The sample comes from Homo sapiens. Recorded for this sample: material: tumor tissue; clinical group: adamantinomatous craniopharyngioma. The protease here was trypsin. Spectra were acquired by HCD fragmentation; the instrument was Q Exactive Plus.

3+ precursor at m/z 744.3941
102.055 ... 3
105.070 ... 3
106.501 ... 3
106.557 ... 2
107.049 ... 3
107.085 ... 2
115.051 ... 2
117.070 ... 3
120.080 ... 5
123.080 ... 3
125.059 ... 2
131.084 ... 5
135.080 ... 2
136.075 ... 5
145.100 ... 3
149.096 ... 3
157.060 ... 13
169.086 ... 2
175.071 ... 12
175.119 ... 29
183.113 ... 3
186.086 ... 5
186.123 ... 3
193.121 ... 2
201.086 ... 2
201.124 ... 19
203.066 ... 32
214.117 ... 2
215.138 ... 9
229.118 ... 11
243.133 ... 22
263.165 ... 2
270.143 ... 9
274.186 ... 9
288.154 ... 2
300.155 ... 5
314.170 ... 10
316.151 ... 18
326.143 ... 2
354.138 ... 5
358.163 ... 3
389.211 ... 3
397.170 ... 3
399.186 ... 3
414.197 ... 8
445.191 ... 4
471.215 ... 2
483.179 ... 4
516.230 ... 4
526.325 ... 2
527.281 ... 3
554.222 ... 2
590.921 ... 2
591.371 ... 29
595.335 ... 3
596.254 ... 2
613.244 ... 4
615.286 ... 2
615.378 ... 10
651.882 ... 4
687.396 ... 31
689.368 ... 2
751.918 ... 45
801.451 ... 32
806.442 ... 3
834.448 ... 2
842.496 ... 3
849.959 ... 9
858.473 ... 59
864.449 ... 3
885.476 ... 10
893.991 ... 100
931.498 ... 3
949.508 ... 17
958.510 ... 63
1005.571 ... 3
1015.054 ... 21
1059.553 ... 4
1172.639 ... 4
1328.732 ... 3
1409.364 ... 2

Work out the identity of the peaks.
175.12  y_1 +R
591.37  y_4 +FLR
595.34  y_9++
651.88  y_10++ +L
687.40  y_11++ +A
751.92  y_12++ +E
801.45  y_13++ +V
858.47  y_14++ +N
893.99  y_15++ +A
958.51  y_16++ +E
1015.05  y_17++ +L
203.07  b_2 +SD
316.15  b_3 +L
445.19  b_4 +E
516.23  b_5 +A
689.37  y_5-NH3
931.50  y_7-NH3
1059.55  y_8-NH3
1172.64  y_9-NH3
849.96  y_14-NH3++
885.48  y_15-NH3++
949.51  y_16-H2O++
613.24  b_6-NH3
175.07  a_2
288.15  a_3
186.09  internal AN
186.12  internal NV-CO
201.09  internal EA
201.12  internal DL-CO
214.12  internal NV
215.14  internal LE-CO
229.12  internal DL
243.13  internal LE
300.16  internal VEA
314.17  internal LEA
358.16  internal DLE
414.20  internal EANV
102.06  Imm-E
120.08  Imm-F

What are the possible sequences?
SDLEANVEALIQEIDFLRR
Certainty: almost certain
Other candidates: -

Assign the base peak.
The peak at m/z 893.991 is y_15++: the last 15 residues (ANVEALIQEIDFLRR), charge 2+.

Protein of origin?
Keratin, type II cuticular Hb3 (KRT83, P78385), residues 228 to 246 (shared; other genes: 2).